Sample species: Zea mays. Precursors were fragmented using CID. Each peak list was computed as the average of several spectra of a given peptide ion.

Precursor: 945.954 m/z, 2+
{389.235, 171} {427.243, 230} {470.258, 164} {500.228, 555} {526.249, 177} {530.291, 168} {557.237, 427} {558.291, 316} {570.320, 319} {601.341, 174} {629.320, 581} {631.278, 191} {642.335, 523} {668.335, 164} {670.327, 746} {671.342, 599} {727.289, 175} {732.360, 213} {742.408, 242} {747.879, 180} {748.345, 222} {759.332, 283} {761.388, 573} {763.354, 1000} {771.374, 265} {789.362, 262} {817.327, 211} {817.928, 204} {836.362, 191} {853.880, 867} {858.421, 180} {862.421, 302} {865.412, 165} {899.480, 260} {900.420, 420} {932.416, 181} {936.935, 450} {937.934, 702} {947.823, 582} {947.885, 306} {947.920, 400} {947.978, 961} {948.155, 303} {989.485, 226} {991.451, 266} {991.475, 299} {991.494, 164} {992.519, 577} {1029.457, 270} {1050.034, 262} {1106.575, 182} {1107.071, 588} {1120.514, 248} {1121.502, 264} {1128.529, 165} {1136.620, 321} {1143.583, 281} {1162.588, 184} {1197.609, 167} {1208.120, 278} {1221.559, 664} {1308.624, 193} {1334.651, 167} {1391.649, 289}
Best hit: ALEN[Deamidated]AGITEEVMNELEK (confidence 99%)
Modifications: deamidation on N4; Molecular formula: C79H131N19O32S; Calculated mass: 1889.8928 Da; Bonds covered: 10 of 16; Residues whose order the peaks leave open: A1-L2, N4-A5, M12-E14, L15-K17
Peak identities: y3 = 389.235; y6 = 763.354; y7 = 862.421; y8 = 991.475; y9 = 1120.514; y10 = 1221.559; y11 = 1334.651; y12 = 1391.649; y14(2+) = 789.362; y15(2+) = 853.880; b5 = 500.228; b7 = 670.327; b8 = 771.374; b9 = 900.420; b10 = 1029.457; b11 = 1128.529; a7 = 642.335; precursor-18(2+) = 936.935; b7 iso1 = 671.342; y9 iso1 = 1121.502